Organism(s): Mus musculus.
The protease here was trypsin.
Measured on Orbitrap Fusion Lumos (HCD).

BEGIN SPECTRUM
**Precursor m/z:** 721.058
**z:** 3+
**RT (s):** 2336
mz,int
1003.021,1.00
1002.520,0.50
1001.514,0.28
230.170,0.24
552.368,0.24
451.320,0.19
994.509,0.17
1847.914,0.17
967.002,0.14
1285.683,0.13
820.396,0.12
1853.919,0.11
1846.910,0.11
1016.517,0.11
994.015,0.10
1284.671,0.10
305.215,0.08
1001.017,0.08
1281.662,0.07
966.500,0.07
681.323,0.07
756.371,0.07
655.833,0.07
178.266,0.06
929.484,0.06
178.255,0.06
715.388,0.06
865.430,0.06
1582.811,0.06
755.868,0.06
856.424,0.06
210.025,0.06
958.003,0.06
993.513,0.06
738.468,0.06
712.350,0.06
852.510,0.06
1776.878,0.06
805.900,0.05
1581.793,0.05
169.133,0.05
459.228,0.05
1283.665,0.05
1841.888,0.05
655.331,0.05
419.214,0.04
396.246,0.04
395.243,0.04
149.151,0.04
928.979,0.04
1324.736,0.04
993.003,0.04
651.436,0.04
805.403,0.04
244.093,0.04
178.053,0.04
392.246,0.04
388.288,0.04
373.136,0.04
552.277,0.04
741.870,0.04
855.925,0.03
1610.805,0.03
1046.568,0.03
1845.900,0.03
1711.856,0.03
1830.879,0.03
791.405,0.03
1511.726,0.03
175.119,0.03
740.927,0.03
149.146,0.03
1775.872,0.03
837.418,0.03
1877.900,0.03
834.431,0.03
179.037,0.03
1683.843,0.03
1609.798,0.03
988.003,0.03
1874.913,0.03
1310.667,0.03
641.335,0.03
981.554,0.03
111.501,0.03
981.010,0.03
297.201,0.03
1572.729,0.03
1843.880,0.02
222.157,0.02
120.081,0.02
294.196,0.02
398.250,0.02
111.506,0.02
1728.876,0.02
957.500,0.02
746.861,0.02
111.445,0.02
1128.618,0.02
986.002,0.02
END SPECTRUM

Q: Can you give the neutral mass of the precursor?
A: M = (m/z − 1.00728) × 3 = 2160.152 Da.

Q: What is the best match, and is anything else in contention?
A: [TMTpro]-SC[Carbamidomethyl]ERPVFENSVTK[TMTpro], 99%

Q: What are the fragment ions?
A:
imm(F) 120.08
whole tag 305.22
b1 392.25
b4++ 419.21
y1 451.32
b5-NH3++ 459.23
b2 552.28
y2 552.37
y3 651.44
b8++ 655.33
b8++ iso1 655.83
b3 681.32
b9++ 712.35
prec-NH3+++ 715.39
y4 738.47
y10++ 740.93
b10-H2O++ 746.86
b10++ 755.87
b10++ iso1 756.37
b11++ 805.40
b11++ iso1 805.90
b4-NH3 820.40
b4 837.42
y5 852.51
b12++ 855.93
b12++ iso1 856.42
y6 981.55
b6-NH3 1016.52
y7 1128.62
y9 1324.74
a11 1581.79
b11 1609.80
b11 iso1 1610.81

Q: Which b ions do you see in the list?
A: b1, b2, b3, b4, b8, b9, b10, b11 and b12.

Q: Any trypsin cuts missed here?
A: No site was missed.

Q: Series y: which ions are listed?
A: y1, y2, y3, y4, y5, y6, y7, y9 and y10.